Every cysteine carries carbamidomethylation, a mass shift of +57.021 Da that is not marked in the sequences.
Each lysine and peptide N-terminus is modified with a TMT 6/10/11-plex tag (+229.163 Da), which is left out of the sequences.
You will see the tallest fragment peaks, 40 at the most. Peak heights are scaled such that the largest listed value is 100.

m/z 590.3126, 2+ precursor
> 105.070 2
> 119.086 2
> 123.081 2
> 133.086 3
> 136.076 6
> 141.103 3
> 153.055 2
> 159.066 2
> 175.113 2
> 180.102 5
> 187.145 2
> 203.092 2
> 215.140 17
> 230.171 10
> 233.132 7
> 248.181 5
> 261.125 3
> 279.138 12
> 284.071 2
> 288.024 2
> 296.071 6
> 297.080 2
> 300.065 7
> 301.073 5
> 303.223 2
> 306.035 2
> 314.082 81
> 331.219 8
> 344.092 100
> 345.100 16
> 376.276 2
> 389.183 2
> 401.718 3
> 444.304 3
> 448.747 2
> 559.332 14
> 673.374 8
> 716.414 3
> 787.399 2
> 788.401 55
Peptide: TLDNDIM(ox)L (99%)
Mods: oxidation on M7 | Chemical formula: C47[13C]4H87N10[15N]O18S | Precursor mass error: +4.3 ppm | Share of listed intensity explained: 32% | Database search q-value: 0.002 | Cleavage: one end was not made by the enzyme | Order taken from the database: M7-L8
Fragment ions: 279.138 -> y2; 331.219 -> b1; 444.304 -> b2; 559.332 -> b3; 673.374 -> b4; 788.401 -> b5; 215.140 -> y2-CH4SO; 303.223 -> a1; 230.171 -> cleaved tag

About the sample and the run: Sampled organism(s): Mus musculus. Islet lysates blocked with MMTS, palmitoylated proteins captured on thiopropyl-sepharose with hydroxylamine cleavage (acyl-RAC), trypsin digested, TMT10plex labelled, nano-LC-MS/MS on Q Exactive HF. Experimental condition: material: pancreatic islets; extract: acyl-RAC palmitoylated protein enrichment. Protease used: trypsin. The spectra were recorded on Q Exactive HF.